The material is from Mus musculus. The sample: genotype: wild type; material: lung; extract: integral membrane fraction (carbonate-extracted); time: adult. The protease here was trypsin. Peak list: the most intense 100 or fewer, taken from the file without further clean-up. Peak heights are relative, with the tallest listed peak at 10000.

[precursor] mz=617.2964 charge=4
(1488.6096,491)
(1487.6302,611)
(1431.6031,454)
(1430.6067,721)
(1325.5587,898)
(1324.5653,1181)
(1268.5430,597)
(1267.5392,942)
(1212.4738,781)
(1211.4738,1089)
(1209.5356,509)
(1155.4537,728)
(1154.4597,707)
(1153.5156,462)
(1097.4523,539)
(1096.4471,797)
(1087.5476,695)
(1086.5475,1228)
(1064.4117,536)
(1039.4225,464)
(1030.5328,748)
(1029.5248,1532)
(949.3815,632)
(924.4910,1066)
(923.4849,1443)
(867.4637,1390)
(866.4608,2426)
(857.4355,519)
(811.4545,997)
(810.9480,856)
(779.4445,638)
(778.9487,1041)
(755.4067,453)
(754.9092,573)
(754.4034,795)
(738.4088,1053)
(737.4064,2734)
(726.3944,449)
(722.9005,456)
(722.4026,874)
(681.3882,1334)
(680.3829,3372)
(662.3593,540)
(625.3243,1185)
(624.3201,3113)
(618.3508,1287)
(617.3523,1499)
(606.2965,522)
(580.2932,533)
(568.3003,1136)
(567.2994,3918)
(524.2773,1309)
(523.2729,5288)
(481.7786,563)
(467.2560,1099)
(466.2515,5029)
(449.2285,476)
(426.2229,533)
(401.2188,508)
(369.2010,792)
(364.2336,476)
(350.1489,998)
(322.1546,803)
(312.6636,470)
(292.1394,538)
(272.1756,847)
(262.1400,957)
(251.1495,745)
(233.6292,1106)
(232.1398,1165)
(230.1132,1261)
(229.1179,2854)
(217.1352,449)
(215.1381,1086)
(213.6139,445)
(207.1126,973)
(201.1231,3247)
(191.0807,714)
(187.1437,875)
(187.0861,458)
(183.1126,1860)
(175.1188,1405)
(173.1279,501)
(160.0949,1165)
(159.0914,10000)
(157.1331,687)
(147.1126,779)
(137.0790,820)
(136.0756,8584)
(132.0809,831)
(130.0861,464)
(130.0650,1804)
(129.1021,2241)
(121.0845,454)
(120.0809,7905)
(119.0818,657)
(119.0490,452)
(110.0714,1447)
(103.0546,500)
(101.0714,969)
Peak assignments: 175.1188: y1+; 232.1398: y2+; 426.2229: y3+; 213.6139: y3++; 523.2729: y4+; 262.1400: y4++; 624.3201: y5+; 312.6636: y5++; 737.4064: y6+; 923.4849: y7+; 1086.5475: y8+; 229.1179: b2+; 1267.5392: b10+; 201.1231: a2+; 187.1437: internal-LT-CO; 215.1381: internal-LT; 292.1394: internal-PH(+57.02); 322.1546: internal-YW-CO; 350.1489: internal-YW; 401.2188: internal-WLT; 101.0714: Q immonium; 110.0714: H immonium; 120.0809: F immonium; 136.0756: Y immonium; 159.0914: W immonium; 121.0845: F immonium 13C; 137.0790: Y immonium 13C; 160.0949: W immonium 13C; 524.2773: y4+ 13C; 625.3243: y5+ 13C; 738.4088: y6+ 13C; 924.4910: y7+ 13C; 1087.5476: y8+ 13C; 1268.5430: b10+ 13C
Hits:
* IDSFQYHNDFIYWLTPH(+57.02)GR - 90%
PTMs: carbamidomethylation on H17; Formula: C116H156N30O31; Cleavages seen: 10 of 18; Residues the ladder does not order: I1-D2, S3-F10